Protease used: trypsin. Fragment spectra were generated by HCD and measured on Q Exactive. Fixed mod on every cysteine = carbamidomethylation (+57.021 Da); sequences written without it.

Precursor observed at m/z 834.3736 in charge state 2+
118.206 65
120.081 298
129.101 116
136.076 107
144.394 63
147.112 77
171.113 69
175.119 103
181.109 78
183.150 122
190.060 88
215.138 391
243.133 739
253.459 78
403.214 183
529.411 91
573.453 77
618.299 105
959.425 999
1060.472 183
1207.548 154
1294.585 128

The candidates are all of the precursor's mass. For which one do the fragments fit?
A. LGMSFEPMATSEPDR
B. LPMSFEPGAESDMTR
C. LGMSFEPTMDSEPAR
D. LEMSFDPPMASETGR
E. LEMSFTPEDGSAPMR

Best fit: E
Number of matched b and y ions: 2 for A, 1 for B, 2 for C, 5 for D and 8 for E.

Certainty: 99%
Ions assigned: Imm-F at 120.08, y1 at 175.12, a2 at 215.14, b2 at 243.13, y3 at 403.21, y6 at 618.30, y9 at 959.43, y10 at 1060.47, y11 at 1207.55, y12 at 1294.59